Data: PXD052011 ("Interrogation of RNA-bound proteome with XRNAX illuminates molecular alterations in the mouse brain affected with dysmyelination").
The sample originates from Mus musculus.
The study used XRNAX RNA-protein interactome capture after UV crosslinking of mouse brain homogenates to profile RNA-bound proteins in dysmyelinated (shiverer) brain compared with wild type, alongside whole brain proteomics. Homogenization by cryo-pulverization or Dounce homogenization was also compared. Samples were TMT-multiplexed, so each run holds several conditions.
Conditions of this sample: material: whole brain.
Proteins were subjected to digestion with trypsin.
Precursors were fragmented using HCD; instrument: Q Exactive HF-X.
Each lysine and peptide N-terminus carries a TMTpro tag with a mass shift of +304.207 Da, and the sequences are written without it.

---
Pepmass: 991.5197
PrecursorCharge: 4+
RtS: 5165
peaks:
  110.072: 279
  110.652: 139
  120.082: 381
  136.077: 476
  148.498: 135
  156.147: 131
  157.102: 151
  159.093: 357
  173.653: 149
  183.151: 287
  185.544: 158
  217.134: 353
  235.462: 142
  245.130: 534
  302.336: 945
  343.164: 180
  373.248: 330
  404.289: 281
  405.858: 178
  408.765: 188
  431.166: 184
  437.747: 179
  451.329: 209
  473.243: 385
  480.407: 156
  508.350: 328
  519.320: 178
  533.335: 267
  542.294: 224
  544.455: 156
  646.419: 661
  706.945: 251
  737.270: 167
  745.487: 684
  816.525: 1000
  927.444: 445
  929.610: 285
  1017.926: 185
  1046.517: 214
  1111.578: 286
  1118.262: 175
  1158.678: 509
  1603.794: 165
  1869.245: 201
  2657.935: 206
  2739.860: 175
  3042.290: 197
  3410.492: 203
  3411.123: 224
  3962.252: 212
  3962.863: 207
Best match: VEIVAINDPFIDLNYM[Oxidation]VYM[Oxidation]FQYDSTHGK - 0.90
Mods: oxidation on M16 and oxidation on M19
Molecular formula: C169[13C]14H274N36[15N]4O53S2
Monoisotopic mass: 3961.9767 Da
Error: +18.4 ppm
Explained intensity: 42%
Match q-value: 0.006
Precursor neutral mass: 3962.050 Da
Fragment matches: 451.329 [y1], 508.350 [y2], 1111.578 [y7], 404.289 [b1], 533.335 [b2], 646.419 [b3], 745.487 [b4], 816.525 [b5], 929.610 [b6], 1158.678 [b8], 343.164 [internal IND], 473.243 [internal DPFI], 110.072 [immonium H], 120.082 [immonium F], 136.077 [immonium Y]